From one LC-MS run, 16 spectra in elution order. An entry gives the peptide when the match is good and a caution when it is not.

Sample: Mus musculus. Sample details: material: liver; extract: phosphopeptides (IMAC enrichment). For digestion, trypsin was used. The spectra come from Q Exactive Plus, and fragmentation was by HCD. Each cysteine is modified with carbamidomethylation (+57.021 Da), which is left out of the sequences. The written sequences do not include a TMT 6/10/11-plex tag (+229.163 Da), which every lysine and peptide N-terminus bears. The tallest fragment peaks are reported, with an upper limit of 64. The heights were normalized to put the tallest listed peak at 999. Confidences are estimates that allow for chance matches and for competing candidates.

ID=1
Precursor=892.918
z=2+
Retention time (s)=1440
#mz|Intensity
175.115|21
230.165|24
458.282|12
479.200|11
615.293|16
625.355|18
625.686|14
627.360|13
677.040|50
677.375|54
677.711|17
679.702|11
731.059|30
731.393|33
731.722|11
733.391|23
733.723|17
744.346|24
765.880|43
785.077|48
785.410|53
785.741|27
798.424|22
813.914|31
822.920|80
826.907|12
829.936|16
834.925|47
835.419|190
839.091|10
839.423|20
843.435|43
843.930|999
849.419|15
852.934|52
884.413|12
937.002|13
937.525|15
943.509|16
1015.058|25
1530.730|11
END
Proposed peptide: VEQNSRPVS(ph)CSGR (leaning); alternatively VEQNSRPVSCS(ph)GR (doubtful)
Neutral mass: 1783.821 Da
What each peak is under the best match: p-H3PO4 2+ = 843.930; y7-H3PO4 = 744.346; b6 = 943.509; y11-H3PO4 2+ = 615.293; b2 = 458.282; p-NH3 2+ = 884.413; y4 = 479.200

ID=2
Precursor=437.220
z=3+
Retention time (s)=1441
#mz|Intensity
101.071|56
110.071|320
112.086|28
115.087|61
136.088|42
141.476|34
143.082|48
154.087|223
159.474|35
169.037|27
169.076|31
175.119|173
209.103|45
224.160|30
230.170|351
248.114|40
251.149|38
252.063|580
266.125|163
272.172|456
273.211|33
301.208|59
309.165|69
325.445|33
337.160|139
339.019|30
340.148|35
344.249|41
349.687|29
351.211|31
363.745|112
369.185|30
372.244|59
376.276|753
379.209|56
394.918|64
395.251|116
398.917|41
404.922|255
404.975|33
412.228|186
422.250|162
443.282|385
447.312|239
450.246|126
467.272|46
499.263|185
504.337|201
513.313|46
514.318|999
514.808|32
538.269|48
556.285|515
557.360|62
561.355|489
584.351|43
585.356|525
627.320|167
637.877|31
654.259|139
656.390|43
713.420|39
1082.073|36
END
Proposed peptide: AAAAAAGSGT(ph)PR (fairly confident)
Elemental formula: C48[13C]4H90N16[15N]O20P
Intensity explained: 48%
Neutral mass: 1308.638 Da
What each peak is: b4 = 514.318; b5 = 585.356; y6-H3PO4 = 556.285; y2 = 272.172; b3 = 443.282; tag ion = 230.170; y4-H3PO4 = 412.228; y5-H3PO4 = 499.263; y1 = 175.119; y7-H3PO4 = 627.320; y6 = 654.259; a5 = 557.360; internal AA-CO = 115.087; b1 = 301.208; b2 = 372.244; internal AA = 143.082; b6 = 656.390; a2 = 344.249; b7 = 713.420; a1 = 273.211; y8-H3PO4 2+ = 349.687; R-NH3 immonium = 112.086

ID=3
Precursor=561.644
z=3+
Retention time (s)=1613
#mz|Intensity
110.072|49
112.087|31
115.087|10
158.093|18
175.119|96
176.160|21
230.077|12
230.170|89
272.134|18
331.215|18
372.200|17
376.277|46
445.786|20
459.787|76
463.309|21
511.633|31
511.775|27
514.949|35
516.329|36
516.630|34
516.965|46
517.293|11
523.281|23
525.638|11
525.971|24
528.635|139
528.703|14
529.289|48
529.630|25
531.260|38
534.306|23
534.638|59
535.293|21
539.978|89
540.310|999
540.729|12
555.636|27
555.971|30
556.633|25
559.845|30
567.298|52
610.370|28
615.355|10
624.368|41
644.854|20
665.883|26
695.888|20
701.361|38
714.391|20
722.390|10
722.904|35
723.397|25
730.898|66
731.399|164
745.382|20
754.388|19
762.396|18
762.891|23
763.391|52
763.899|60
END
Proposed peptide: TKTEISEM(ox)NR (fairly confident)
Elemental formula: C64[13C]8H125N17[15N]2O24S
Intensity explained: 50%
Neutral mass: 1681.910 Da
What each peak is: p-CH4SO 3+ = 540.310; y1 = 175.119; tag ion = 230.170; b4 2+ = 459.787; b7 2+ = 624.368; y6-CH4SO = 701.361; b5 2+ = 516.329; R-NH3 immonium = 112.087; b6 2+ = 559.845; p-NH3 3+ = 555.971; p-H2O 3+ = 555.636; b1 = 331.215; y2-NH3 = 272.134; y1-NH3 = 158.093; y3-CH4SO = 372.200; b7-H2O 2+ = 615.355

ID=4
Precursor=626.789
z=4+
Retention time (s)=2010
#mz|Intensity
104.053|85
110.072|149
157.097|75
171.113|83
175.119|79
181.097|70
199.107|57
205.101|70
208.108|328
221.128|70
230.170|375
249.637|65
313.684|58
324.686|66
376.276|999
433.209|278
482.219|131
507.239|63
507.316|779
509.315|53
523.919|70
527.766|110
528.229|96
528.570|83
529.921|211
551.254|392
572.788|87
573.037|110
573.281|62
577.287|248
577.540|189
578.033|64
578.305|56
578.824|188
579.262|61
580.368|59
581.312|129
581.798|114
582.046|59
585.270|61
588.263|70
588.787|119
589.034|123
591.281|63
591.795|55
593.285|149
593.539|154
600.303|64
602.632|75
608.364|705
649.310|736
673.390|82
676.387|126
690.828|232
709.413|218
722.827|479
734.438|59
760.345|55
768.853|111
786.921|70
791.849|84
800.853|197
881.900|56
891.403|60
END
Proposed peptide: TWHERDQDM(ox)SS(ph)PTTMK (fairly confident); alternatively TWHERDQDM(ox)S(ph)SPTTMK (doubtful)
Elemental formula: C96[13C]8H165N26[15N]2O37PS2
Intensity explained: 52%
Neutral mass: 2503.127 Da
What each peak is under the best match: y1 = 376.276; y2 = 507.316; b8 2+ = 649.310; y3 = 608.364; b9 2+ = 722.827; tag ion = 230.170; b8 3+ = 433.209; y4 = 709.413; b11-H3PO4 2+ = 800.853; H immonium = 110.072; b9 3+ = 482.219; b6 2+ = 527.766; M immonium = 104.053; internal PT-CO = 171.113; internal PT-H2O = 181.097; internal PT = 199.107; b7 2+ = 591.795

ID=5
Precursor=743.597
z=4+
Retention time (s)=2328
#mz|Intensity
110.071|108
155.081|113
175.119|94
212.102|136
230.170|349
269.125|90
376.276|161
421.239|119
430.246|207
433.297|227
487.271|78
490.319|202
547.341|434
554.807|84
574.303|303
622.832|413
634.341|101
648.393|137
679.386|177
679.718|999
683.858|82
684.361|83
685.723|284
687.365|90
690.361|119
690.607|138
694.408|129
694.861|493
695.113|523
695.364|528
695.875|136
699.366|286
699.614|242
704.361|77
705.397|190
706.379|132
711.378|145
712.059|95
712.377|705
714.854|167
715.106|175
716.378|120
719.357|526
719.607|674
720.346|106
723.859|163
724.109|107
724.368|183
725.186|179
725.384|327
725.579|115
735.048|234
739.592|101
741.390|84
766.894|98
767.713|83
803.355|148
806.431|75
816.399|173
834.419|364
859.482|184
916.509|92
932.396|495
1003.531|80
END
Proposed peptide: TS(ph)SFAEPGGGGGGGGGGPGGSASGPGGTGGGK (tentative); alternatively TSS(ph)FAEPGGGGGGGGGGPGGSASGPGGTGGGK (tentative); alternatively T(ph)SSFAEPGGGGGGGGGGPGGSASGPGGTGGGK (doubtful)
Neutral mass: 2970.359 Da
What each peak is under the best match: b6 = 932.396; y4 = 547.341; b6-H3PO4 = 834.419; tag ion = 230.170; y2 = 433.297; y8 2+ = 430.246; y3 = 490.319; y8 = 859.482; y1 = 376.276; b5 = 803.355; y5 = 648.393; internal PGG = 212.102; y8-H2O 2+ = 421.239; b4-H3PO4 = 634.341; y9 = 916.509; internal PGGG = 269.125; y10 = 1003.531; b3-H3PO4 = 487.271

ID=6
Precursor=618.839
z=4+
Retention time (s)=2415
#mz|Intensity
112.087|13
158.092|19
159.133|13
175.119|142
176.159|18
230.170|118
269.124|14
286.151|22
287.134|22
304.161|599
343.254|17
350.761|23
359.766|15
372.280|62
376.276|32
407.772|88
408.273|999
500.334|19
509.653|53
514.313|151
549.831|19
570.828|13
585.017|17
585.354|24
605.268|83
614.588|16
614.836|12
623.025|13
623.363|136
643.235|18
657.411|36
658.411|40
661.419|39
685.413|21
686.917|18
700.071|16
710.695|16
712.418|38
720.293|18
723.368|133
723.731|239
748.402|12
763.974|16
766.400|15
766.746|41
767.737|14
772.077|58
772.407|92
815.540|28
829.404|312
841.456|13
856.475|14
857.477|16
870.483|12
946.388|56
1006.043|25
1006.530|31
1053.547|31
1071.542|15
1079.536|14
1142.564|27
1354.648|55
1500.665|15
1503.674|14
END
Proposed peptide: IKDPDAAKPEDWDER (confident)
Elemental formula: C101[13C]12H177N24[15N]3O34
Intensity explained: 79%
Neutral mass: 2471.327 Da
What each peak is: b3 2+ = 408.273; y2 = 304.161; y12 2+ = 829.404; b13 3+ = 723.731; b5 2+ = 514.313; y1 = 175.119; b11 3+ = 623.363; y10 2+ = 723.368; tag ion = 230.170; y4 = 605.268; y7 = 946.388; b8 3+ = 509.653; b14 3+ = 766.746; internal PDAAK = 712.418; b3 = 815.540; b7 2+ = 585.354; b2 2+ = 350.761; y2-NH3 = 287.134; y2-H2O = 286.151; b6 2+ = 549.831; y1-NH3 = 158.092; y5 = 720.293; internal PEDWD = 643.235; b1 = 343.254; b10 3+ = 585.017; p-NH3 4+ = 614.588; b8 2+ = 763.974; y14 3+ = 710.695; R-NH3 immonium = 112.087; p-NH3 4+ iso1 = 614.836

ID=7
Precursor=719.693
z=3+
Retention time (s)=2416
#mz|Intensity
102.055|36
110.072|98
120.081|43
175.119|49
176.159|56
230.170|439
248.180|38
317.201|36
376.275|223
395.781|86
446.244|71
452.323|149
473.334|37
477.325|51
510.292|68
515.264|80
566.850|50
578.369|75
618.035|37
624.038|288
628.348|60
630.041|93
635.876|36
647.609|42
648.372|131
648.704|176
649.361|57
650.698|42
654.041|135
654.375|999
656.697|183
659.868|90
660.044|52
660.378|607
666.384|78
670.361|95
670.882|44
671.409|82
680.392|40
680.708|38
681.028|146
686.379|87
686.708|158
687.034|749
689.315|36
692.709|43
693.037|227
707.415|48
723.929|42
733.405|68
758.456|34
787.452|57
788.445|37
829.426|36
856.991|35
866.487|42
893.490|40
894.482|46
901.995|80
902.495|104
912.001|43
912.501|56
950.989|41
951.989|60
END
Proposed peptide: SES(ph)LSNCS(ph)IGKK (fairly confident)
Elemental formula: C76[13C]12H154N19[15N]3O33P2S
Intensity explained: 28%
Neutral mass: 2156.057 Da
What each peak is: p-H3PO4 3+ = 687.034; tag ion = 230.170; y1 = 376.275; y4 2+ = 452.323; y3 2+ = 395.781; b3-H3PO4 = 515.264; b2 = 446.244; b4-H3PO4 = 628.348; y6-H3PO4 2+ = 566.850; y9-H3PO4 2+ = 723.929; E immonium = 102.055; b6-H3PO4 = 829.426; b1 = 317.201

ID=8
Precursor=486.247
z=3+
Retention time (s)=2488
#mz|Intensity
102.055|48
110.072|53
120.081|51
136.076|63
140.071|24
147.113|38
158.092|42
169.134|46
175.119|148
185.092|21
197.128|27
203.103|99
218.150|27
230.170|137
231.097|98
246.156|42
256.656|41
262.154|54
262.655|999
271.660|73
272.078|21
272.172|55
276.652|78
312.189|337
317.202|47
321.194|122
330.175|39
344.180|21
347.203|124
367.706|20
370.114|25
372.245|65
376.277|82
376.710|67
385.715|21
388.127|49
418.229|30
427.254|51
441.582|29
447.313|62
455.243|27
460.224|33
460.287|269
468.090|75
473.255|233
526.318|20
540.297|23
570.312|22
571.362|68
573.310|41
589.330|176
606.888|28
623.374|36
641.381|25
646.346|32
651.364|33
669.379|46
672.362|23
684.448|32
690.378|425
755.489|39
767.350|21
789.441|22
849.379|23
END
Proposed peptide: SSS(ph)PVTELTAR (leaning); alternatively SS(ph)SPVTELTAR (doubtful)
Neutral mass: 1455.719 Da
What each peak is under the best match: y6 = 690.378; y4 = 460.287; b3-H3PO4 = 473.255; y5 = 589.330; y1 = 175.119; tag ion = 230.170; y3 = 347.203; E immonium = 102.055; b1 = 317.202; b5-H3PO4 = 669.379; y1-NH3 = 158.092; y2 = 246.156; y3-NH3 = 330.175; y6-H2O = 672.362; b4-H3PO4 = 570.312; y7 = 789.441; internal TEL = 344.180; b5 = 767.350

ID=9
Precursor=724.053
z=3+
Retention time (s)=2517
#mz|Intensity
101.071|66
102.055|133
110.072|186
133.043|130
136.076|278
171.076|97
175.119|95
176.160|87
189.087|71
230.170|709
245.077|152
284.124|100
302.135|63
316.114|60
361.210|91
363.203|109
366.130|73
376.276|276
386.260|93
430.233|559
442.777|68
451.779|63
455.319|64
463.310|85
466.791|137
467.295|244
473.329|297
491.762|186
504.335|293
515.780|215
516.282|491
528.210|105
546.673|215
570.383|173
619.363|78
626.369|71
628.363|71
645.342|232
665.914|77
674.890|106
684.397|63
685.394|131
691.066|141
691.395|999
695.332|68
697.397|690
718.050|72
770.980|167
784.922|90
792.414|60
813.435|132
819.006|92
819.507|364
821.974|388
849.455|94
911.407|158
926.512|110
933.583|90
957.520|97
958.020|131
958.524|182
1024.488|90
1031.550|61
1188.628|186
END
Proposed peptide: MS(ph)PKPELTEDQK (confident)
Elemental formula: C83[13C]12H160N18[15N]3O31PS
Intensity explained: 39%
Neutral mass: 2169.137 Da
What each peak is: p-H3PO4 3+ = 691.395; tag ion = 230.170; b2-H3PO4 = 430.233; y10 2+ = 821.974; y2 = 504.335; y1 = 376.276; y8 = 1188.628; b4 2+ = 491.762; E immonium = 102.055; b2 = 528.210; y5 = 849.455; b1 = 361.210; b10-H3PO4 2+ = 784.922; y3 = 619.363; p-H2O 3+ = 718.050; b4-H3PO4 2+ = 442.777; Q immonium = 101.071

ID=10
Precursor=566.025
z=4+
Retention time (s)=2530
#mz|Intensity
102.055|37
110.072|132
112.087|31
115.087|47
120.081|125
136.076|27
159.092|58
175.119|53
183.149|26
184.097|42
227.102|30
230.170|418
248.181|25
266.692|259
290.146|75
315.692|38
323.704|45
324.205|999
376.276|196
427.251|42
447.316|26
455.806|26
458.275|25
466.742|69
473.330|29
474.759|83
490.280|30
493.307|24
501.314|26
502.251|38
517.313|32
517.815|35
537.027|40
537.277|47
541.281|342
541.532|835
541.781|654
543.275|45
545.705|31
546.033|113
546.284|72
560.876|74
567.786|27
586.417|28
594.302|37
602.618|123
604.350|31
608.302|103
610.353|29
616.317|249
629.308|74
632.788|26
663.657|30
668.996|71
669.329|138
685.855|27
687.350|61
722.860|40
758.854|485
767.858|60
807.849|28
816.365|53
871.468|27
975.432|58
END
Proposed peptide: AGS(ph)DSFRPGEWDDRK (leaning); alternatively AGSDS(ph)FRPGEWDDRK (doubtful)
Neutral mass: 2260.071 Da
What each peak is under the best match: y3 2+ = 324.205; p-H3PO4 4+ = 541.532; p-H3PO4 4+ iso1 = 541.781; b12-H3PO4 2+ = 758.854; tag ion = 230.170; y11 3+ = 541.281; y2 2+ = 266.692; y8 2+ = 616.317; y1 = 376.276; F immonium = 120.081; b10-H3PO4 2+ = 608.302; y5 2+ = 474.759; b5-H3PO4 = 629.308; b7-H3PO4 2+ = 466.742; W immonium = 159.092; b13-H3PO4 2+ = 816.365; b3-H3PO4 = 427.251; y3-NH3 2+ = 315.692; E immonium = 102.055; R-NH3 immonium = 112.087; b12 2+ = 807.849; y7 2+ = 567.786; y9-NH3 2+ = 685.855

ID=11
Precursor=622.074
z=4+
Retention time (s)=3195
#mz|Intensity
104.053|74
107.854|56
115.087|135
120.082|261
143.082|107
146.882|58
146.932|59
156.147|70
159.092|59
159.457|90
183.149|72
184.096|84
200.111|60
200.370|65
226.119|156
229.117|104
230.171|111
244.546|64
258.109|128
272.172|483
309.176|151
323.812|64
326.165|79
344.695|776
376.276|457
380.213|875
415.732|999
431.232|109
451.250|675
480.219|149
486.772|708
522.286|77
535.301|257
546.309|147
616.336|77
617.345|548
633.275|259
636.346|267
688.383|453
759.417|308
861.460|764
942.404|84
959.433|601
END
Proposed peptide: SSAAAAAAAAAEGALLPQTPPS(ph)PR (fairly confident)
Elemental formula: C101[13C]4H175N29[15N]O37P
Intensity explained: 42%
Neutral mass: 2484.267 Da
What each peak is: y8-H3PO4 = 861.460; y8 = 959.433; b5 = 617.345; y2 = 272.172; b6 = 688.383; b7 = 759.417; y6-H3PO4 = 636.346; y5 = 633.275; y5-H3PO4 = 535.301; y8 2+ = 480.219; b4 = 546.309; internal AEG = 258.109; tag ion = 230.171; y8-H3PO4 2+ = 431.232; y8-NH3 = 942.404

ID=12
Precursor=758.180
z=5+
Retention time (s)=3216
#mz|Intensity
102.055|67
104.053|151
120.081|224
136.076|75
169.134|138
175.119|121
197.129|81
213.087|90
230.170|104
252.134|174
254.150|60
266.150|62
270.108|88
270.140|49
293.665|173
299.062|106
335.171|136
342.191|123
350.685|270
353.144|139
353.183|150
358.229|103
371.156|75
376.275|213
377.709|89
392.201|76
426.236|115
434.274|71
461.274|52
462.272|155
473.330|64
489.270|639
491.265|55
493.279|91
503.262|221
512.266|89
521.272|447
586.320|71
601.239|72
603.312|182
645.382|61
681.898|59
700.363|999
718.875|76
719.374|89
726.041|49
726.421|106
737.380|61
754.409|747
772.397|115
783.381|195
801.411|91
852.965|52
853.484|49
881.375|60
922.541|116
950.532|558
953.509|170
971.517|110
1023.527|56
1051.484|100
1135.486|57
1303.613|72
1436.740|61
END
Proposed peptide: GAMPPAPVPPGTPAPPGPATMMPDGTLGLT(ph)PPTTER (fairly confident)
Elemental formula: C161[13C]4H266N40[15N]O52PS3
Intensity explained: 67%
Neutral mass: 3785.864 Da
What each peak is: y6 = 700.363; b6 = 754.409; b3 = 489.270; b8 = 950.532; internal PPGTPA = 521.272; y6 2+ = 350.685; y5 = 603.312; internal PPG = 252.134; y9-H3PO4 = 953.509; internal PPAPV = 462.272; M immonium = 104.053; internal PPGT = 353.183; internal PV-CO = 169.134; y1 = 175.119; a8 = 922.541; a6 = 726.421; tag ion = 230.170; b2 = 358.229; y9 = 1051.484; internal PD = 213.087; y14-H3PO4 2+ iso1 = 719.374; internal PDG = 270.108; internal PV = 197.129; y14-H3PO4 2+ = 718.875; y7-H3PO4 2+ = 392.201; internal PDGT = 371.156; b4 = 586.320; E immonium = 102.055; internal PPA = 266.150; y14-H3PO4 = 1436.740; y7 = 881.375; a3 = 461.274

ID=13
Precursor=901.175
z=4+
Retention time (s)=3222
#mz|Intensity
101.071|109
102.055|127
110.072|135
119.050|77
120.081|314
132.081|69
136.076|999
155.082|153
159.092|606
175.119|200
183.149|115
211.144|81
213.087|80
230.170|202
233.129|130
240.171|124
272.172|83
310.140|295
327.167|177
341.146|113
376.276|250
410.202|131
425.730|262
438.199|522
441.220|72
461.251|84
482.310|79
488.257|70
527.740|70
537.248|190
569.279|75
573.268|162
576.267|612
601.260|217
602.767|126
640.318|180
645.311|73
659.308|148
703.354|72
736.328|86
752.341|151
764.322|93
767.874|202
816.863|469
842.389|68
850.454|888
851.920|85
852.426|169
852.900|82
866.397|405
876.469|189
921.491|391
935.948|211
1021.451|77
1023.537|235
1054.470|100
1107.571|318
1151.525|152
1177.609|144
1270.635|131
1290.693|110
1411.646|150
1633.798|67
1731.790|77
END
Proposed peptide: LRS(ph)YEDMIGEEVPPDQYYWAPLAQHER (confident)
Elemental formula: C156[13C]4H235N39[15N]O51PS
Intensity explained: 67%
Neutral mass: 3600.671 Da
What each peak is: Y immonium = 136.076; y7 = 850.454; W immonium = 159.092; internal PPDQ = 438.199; b11 2+ = 816.863; b12 2+ = 866.397; y8 = 921.491; y9 = 1107.571; internal PPD = 310.140; y7 2+ = 425.730; internal PPDQY = 601.260; y15 2+ = 935.948; tag ion = 230.170; b11-H3PO4 2+ = 767.874; y1 = 175.119; b6 2+ = 537.248; y5 = 640.318; b10 2+ = 752.341; b8 2+ = 659.308; H immonium = 110.072; y10 = 1270.635; E immonium = 102.055; b7 2+ = 602.767; internal PL-CO = 183.149; internal PDQ = 341.146; Q immonium = 101.071; internal PPDQYY = 764.322; y8 2+ = 461.251; internal PL = 211.144; internal PD = 213.087; b12 = 1731.790; y4 = 569.279; y3 = 441.220; b10-H3PO4 2+ = 703.354; b6-H3PO4 2+ = 488.257; b12-H3PO4 = 1633.798

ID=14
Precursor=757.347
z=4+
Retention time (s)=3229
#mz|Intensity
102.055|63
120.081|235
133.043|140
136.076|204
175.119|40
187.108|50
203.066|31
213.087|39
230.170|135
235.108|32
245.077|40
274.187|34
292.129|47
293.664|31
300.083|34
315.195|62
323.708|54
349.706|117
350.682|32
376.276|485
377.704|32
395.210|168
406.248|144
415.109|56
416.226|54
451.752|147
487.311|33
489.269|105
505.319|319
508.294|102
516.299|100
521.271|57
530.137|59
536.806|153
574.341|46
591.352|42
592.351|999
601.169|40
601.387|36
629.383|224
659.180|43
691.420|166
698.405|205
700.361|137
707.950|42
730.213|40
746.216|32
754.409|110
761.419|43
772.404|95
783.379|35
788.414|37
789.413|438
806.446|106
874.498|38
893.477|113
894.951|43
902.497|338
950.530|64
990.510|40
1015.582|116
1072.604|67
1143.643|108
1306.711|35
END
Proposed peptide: ATGGLCLLGAYADS(ph)DDDESDVSEK (fairly confident); alternatively ATGGLCLLGAY(ph)ADSDDDESDVSEK (doubtful)
Elemental formula: C117[13C]8H199N28[15N]2O52PS
Intensity explained: 65%
Neutral mass: 3025.359 Da
What each peak is under the best match: y3 = 592.351; y1 = 376.276; b6 = 789.413; b7 = 902.497; y2 = 505.319; b5 = 629.383; Y immonium = 136.076; y5-NH3 2+ = 395.210; y4 = 691.420; C(cam) immonium = 133.043; tag ion = 230.170; b8 = 1015.582; y6 = 893.477; b10 = 1143.643; y5 = 806.446; b4 = 516.299; b9 = 1072.604; E immonium = 102.055; internal VS = 187.108; internal GAY = 292.129; y3-H2O = 574.341; a6 = 761.419; internal DE = 245.077; a7 = 874.498; a5 = 601.387; b11 = 1306.711; y2-H2O = 487.311; internal AY = 235.108; internal SD = 203.066

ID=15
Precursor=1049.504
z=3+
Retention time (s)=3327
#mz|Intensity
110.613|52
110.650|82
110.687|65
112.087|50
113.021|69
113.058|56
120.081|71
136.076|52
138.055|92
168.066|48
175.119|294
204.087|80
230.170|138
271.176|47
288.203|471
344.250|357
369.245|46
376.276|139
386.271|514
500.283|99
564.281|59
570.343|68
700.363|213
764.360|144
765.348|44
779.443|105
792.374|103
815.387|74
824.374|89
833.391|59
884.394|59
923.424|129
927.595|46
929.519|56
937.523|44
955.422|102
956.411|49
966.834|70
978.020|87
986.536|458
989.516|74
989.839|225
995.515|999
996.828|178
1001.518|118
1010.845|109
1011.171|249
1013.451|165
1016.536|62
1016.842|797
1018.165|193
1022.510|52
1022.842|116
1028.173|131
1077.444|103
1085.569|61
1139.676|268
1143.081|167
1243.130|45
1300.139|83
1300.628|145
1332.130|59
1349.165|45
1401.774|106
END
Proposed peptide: RPLFLAPDFDRWLDES(ph)DAEM(ox)ELR (confident)
Elemental formula: C134[13C]4H210N34[15N]O45PS
Intensity explained: 52%
Neutral mass: 3145.490 Da
What each peak is: p-H3PO4 3+ = 1016.842; b1 = 386.271; y2 = 288.203; b14 2+ = 986.536; y1 = 175.119; b8 = 1139.676; y6-CH4SO = 700.363; b17-H3PO4 2+ = 1143.081; y6 = 764.360; tag ion = 230.170; p-CH4SO 3+ = 1028.173; b10 = 1401.774; b11 2+ = 779.443; y9-H3PO4 = 1077.444; y15-H3PO4 2+ = 955.422; y4-CH4SO = 500.283; y13-H3PO4 2+ = 824.374; b14-NH3 2+ = 978.020; y7-CH4SO = 815.387; F immonium = 120.081; b8 2+ = 570.343; b16-H3PO4 2+ = 1085.569; y4 = 564.281; y22-H3PO4 2+ = 1332.130; R-NH3 immonium = 112.087; y2-NH3 = 271.176; b6 = 927.595; b19-H3PO4 2+ = 1243.130

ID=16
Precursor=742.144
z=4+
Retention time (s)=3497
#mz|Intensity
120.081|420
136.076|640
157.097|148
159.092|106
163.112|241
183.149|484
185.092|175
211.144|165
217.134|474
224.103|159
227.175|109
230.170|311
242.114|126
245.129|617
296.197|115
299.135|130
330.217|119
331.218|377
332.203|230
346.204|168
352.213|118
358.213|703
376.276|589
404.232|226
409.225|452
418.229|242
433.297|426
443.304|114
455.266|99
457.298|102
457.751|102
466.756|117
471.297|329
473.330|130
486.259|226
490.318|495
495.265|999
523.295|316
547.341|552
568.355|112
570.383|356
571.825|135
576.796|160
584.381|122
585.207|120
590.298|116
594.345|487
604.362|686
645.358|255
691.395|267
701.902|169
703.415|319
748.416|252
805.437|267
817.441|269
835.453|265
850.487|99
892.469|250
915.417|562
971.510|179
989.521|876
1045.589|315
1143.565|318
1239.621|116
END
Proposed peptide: TPPS(ph)PGSPLPFLLLSYPSGGSGGGGK (confident)
Elemental formula: C127[13C]8H212N29[15N]2O41P
Intensity explained: 75%
Neutral mass: 2964.547 Da
What each peak is: y10 2+ = 495.265; y10 = 989.521; internal LPF = 358.213; y5 = 604.362; Y immonium = 136.076; internal PF = 245.129; y1 = 376.276; b7-H2O = 915.417; y4 = 547.341; y3 = 490.318; b4-H3PO4 = 594.345; internal PL-CO = 183.149; internal PF-CO = 217.134; y2 = 433.297; F immonium = 120.081; b1 = 331.218; internal LPFL = 471.297; b9 = 1143.565; b9-H3PO4 = 1045.589; tag ion = 230.170; y8 = 805.437; y6 = 691.395; b7-H3PO4 = 835.453; y7 = 748.416; y9 = 892.469; y10-H2O 2+ = 486.259; y10-H2O = 971.510; internal SP = 185.092; y6 2+ = 346.204; internal PL = 211.144; y11 2+ = 576.796; internal PGS-H2O = 224.103; internal SP-CO = 157.097; internal PSGG = 299.135; internal PGS = 242.114; internal PFLLL = 584.381; y12 = 1239.621; internal LL = 227.175; internal PLPF = 455.266